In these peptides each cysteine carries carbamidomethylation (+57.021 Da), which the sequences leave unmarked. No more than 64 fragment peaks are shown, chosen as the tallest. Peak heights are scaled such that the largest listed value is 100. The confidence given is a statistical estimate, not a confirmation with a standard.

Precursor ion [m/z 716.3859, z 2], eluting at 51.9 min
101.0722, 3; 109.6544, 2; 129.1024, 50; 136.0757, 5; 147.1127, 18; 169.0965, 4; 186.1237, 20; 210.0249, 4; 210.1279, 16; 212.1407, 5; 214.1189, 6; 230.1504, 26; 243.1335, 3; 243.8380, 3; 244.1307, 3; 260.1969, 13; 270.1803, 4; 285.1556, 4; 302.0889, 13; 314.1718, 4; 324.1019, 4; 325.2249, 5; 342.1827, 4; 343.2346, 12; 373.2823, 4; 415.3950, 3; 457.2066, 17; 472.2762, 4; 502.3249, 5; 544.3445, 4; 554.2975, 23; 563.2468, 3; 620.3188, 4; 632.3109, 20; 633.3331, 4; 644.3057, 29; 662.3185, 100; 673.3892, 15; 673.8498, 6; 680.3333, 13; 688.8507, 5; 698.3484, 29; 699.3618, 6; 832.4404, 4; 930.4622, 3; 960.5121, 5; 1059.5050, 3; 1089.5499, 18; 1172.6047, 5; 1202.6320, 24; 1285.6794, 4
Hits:
* TKLEQNTDELLK (0.99)
PTMs: none; Calculated mass: 1430.7617 Da; Share of listed intensity explained: 35%; Bond coverage: 8 of 11; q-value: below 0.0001; Order not shown by the fragments: T1-K2, N6-D8
Interpreted peaks: [(101.0722, "Imm-Q"), (129.1024, "y1-H2O"), (147.1127, "y1"), (212.1407, "b2-H2O"), (230.1504, "b2"), (260.1969, "y2"), (325.2249, "b3-H2O"), (343.2346, "b3"), (373.2823, "y3"), (472.2762, "b4"), (502.3249, "y4"), (832.4404, "y7"), (930.4622, "b8"), (960.5121, "y8"), (1059.5050, "b9"), (1089.5499, "y9"), (1202.6320, "y10"), (1285.6794, "b11")]

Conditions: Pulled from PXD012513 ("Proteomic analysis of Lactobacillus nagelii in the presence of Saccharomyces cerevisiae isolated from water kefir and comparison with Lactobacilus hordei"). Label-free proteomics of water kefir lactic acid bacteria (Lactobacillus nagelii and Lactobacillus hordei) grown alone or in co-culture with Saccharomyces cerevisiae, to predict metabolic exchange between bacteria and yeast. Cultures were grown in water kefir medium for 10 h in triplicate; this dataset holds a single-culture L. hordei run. Recorded for this sample: organism: Liquorilactobacillus hordei; strain: TMW 1.1822; material: whole culture cells; treatment: none (single culture); time: 10 hour; medium: water kefir medium. For digestion, trypsin was used. The measurements used Q Exactive HF as the mass spectrometer and HCD for fragmentation.